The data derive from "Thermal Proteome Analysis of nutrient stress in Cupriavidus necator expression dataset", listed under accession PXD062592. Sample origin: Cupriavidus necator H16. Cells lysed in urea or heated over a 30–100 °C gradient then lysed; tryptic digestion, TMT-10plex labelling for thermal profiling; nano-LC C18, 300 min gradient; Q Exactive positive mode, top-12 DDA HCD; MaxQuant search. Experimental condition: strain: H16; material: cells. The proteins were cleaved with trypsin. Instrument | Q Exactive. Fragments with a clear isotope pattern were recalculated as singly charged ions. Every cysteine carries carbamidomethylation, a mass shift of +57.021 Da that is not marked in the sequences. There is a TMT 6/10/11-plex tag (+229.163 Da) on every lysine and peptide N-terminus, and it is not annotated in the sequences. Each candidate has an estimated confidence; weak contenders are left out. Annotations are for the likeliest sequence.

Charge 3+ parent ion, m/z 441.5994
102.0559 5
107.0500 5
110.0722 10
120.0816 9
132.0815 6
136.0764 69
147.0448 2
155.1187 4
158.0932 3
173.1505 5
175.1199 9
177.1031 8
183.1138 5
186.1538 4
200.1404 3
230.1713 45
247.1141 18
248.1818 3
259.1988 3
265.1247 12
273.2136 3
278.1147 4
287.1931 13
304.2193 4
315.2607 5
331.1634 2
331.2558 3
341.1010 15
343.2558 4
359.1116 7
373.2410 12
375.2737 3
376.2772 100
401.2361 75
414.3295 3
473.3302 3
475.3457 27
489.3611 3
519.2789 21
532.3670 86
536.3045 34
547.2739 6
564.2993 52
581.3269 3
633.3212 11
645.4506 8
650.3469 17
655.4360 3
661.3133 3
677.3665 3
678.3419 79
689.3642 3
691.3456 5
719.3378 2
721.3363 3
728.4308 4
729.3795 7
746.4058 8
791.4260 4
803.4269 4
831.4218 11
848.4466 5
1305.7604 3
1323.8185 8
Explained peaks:
136.0764 immonium Y
230.1713 whole tag
259.1988 a1
278.1147 int. NY
287.1931 b1
373.2410 a2
376.2772 y1
401.2361 b2
475.3457 y2
532.3670 y3
536.3045 a3
547.2739 b3-NH3
564.2993 b3
645.4506 y4
650.3469 a4
661.3133 b4-NH3
678.3419 b4
791.4260 b5
831.4218 b6-NH3
848.4466 b6
Assignment: GNYNIGVK
Match confidence: 99%
Runners-up: none found
Mods: only the fixed ones
Calculated mass: 1321.7760 Da
Mass error: +0.3 ppm
Matched intensity: 72%
Bonds covered: 7 of 7
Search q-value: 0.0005
Protein match: Large ribosomal subunit protein uL5 (rplE, Q0K631)
Protein positions: 127-134
Precursor neutral mass: 1321.776 Da
Order not fixed by the main ion series: none